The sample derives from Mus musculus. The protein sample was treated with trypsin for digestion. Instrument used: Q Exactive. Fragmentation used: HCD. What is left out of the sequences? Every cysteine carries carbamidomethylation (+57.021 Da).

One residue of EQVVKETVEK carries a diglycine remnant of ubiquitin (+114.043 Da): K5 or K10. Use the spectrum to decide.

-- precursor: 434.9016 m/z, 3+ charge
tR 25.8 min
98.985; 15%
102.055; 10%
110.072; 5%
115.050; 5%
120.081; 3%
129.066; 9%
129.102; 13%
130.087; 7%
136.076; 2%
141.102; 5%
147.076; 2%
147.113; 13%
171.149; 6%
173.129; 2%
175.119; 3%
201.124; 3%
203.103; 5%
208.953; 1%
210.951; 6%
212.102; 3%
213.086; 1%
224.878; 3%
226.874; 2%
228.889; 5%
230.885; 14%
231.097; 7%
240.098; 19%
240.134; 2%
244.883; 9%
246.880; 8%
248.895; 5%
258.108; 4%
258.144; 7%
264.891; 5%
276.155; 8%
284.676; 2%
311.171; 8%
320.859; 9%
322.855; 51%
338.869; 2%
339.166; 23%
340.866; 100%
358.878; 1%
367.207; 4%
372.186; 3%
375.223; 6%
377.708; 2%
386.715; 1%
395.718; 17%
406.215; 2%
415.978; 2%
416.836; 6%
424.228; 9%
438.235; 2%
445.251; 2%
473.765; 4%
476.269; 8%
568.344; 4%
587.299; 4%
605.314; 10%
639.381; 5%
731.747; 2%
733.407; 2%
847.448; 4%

Modification site K5, peptide EQVVK(gg)ETVEK. ion(s): y1 at 147.113, y2 at 276.155 and y5 at 605.314 | fits: K5 | does not fit: K10.

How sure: 99%
Fragment matches:
102.055,a1
129.102,y1-H2O
130.087,y1-NH3
147.113,y1
240.098,b2-H2O
258.108,b2
258.144,y2-H2O
276.155,y2
339.166,b3-H2O
375.223,y3
424.228,y6++
438.235,b4-H2O
473.765,y7++
476.269,y4
587.299,y5-H2O
605.314,y5
847.448,y6